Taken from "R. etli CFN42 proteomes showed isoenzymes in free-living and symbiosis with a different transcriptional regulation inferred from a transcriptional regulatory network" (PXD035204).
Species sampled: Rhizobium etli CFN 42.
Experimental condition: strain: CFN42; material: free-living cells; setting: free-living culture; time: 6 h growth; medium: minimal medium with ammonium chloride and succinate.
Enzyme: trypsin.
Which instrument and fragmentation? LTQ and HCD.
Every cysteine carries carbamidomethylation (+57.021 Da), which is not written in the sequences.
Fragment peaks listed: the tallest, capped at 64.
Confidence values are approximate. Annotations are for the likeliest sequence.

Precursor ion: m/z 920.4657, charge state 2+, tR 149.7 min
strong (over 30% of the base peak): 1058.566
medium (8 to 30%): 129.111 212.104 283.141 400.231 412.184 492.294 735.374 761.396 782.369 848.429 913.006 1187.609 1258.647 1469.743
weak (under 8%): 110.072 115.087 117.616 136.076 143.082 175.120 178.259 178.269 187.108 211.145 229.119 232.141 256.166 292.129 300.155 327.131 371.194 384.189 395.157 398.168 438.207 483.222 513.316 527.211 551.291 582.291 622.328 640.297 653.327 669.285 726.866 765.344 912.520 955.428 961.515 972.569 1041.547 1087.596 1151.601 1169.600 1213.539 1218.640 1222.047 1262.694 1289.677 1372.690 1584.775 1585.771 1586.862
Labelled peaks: 175.12: y(1), 232.14: y(2), 492.29: y(4), 761.40: y(7), 848.43: y(8), 961.52: y(9), 1058.57: y(10), 1187.61: y(11), 1258.65: y(12), 1372.69: y(13), 1469.74: y(14), 735.37: y(14)^2+, 1584.78: y(15), 143.08: b(2), 256.17: b(3), 371.19: b(4), 582.29: b(6), 653.33: b(7), 782.37: b(8), 1041.55: y(10)-NH3, 1169.60: y(11)-H2O, 726.87: y(14)-NH3^2+, 765.34: b(8)-NH3, 115.09: a(2), 211.15: PL internal, 212.10: PN internal, 229.12: LD internal, 283.14: PNA internal, 300.16: ALD internal, 327.13: DPN internal, 398.17: DPNA internal, 412.18: PNAE internal, 1585.77: y(15) isotope
Peptide call: AALDPNAEPLSPGDFIGR
Estimated probability: 0.99
Not ruled out: n/a
Mods: none; Calculated monoisotopic mass: 1838.9163 Da; Intensity explained: 71%; From protein: Carbonic anhydrase (cynT, Q2K2U0); Neutral mass: 1838.917 Da; Stretches of unproven order: P12-D14, F15-I16